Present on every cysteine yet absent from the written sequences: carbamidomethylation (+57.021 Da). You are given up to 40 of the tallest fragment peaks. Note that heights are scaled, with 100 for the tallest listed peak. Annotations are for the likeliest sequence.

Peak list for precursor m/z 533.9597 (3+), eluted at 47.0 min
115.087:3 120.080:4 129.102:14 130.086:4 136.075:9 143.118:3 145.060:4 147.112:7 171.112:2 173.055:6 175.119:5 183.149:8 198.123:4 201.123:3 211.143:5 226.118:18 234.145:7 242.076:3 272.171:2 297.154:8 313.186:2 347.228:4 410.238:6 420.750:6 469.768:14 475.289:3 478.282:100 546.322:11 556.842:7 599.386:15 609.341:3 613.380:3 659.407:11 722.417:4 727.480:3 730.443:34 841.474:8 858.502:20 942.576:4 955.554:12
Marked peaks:
m/z 175.119: y1
m/z 599.386: y5
m/z 727.480: y6
m/z 942.576: y8
m/z 556.842: y10^2+
m/z 613.380: y11^2+
m/z 173.055: b2
m/z 242.076: b3-18
m/z 145.060: a2
Putative peptide: N(deam)GSDLGISQKPITIR (prob. 90%)
Formula: C68H118N20O24
Error: -3.4 ppm
Intensity explained: 13%
Protein: Reticulon-3 (RTN3, O95197)
Species: Homo sapiens
Neutral mass: 1598.857 Da

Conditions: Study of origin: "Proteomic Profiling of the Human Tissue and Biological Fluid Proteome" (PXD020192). Sample from Homo sapiens. The sample: material: frontal cortex; clinical group: normal. The digesting enzyme was trypsin. The instrument was Q Exactive HF, and the fragmentation method was HCD.